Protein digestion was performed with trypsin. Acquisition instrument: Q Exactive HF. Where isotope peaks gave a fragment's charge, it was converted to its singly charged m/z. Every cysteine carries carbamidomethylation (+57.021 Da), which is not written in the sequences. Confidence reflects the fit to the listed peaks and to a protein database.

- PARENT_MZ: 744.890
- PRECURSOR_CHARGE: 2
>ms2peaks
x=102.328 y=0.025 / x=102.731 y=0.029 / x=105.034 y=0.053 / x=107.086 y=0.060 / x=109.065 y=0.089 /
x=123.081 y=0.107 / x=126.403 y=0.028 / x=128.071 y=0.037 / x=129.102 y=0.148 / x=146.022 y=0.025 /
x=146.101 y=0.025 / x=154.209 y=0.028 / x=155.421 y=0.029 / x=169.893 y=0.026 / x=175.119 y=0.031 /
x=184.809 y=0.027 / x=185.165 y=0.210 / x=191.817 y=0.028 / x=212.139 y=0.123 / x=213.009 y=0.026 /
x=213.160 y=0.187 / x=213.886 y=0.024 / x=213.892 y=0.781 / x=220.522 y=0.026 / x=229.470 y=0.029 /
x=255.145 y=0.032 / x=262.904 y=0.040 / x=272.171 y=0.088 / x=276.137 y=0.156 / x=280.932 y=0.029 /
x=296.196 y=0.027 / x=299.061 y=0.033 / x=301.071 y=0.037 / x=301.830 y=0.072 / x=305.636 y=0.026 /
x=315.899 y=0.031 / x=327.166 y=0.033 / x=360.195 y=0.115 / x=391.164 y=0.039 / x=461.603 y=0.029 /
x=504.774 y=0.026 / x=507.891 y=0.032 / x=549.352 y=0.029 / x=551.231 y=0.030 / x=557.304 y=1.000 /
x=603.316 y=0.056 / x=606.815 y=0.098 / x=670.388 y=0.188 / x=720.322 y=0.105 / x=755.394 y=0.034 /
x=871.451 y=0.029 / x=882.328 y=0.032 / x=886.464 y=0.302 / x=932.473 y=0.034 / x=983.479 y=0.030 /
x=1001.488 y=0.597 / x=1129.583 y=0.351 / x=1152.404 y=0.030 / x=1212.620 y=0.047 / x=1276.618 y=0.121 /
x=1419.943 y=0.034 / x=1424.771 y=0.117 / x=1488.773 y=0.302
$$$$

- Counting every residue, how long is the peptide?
  The peptide has 13 residues.

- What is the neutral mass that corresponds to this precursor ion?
  Applying (m/z − 1.00728) × 2 yields 1487.765 Da.

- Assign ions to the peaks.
  175.12 (y1), 185.17 (a2), 213.16 (b2), 255.15 (y2-NH3), 272.17 (y2), 276.14 (int(M(+15.99)K)), 296.20 (b3-CH4SO), 360.20 (b3), 391.16 (int(M(+15.99)KD)), 557.30 (y5), 603.32 (b5), 670.39 (y6), 755.39 (b7-CH4SO), 886.46 (y8), 932.47 (b8), 983.48 (y9-H2O), 1001.49 (y9), 1129.58 (y10), 1212.62 (y11-CH4SO), 1276.62 (y11), 1488.77 (precursor)

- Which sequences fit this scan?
  LVM(+15.99)KDSEIPTSPR (high, 99%)